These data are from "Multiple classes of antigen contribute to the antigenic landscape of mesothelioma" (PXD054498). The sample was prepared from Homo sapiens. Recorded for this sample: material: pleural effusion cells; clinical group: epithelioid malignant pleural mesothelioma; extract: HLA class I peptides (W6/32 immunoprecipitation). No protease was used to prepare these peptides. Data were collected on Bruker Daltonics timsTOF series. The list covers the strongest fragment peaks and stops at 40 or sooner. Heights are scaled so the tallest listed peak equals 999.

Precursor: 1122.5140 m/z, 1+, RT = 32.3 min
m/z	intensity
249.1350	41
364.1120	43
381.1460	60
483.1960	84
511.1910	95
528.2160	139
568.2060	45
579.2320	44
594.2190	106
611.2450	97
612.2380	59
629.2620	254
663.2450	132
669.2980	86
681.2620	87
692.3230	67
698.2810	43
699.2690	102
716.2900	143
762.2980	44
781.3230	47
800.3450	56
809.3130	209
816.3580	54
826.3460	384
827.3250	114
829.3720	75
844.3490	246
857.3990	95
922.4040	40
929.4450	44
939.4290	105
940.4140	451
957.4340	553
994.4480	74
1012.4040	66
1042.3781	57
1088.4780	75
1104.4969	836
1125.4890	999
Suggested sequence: QHDFTSQIF [almost certain]
PTMs: none
Elemental formula: C51H71N13O16
Calculated monoisotopic mass: 1121.5142 Da
Error: -6.6 ppm
Intensity explained: 62%
Order taken from the database: none
Assignments: b3 (381.1460); b4-NH3 (511.1910); b4 (528.2160); b5-H2O (611.2450); b5-NH3 (612.2380); b5 (629.2620); b6-H2O (698.2810); b6-NH3 (699.2690); b6 (716.2900); a7 (816.3580); b7-H2O (826.3460); b7-NH3 (827.3250); b7 (844.3490); y7 (857.3990); a8 (929.4450); b8-H2O (939.4290); b8-NH3 (940.4140); b8 (957.4340); y8 (994.4480); parent-H2O (1104.4969)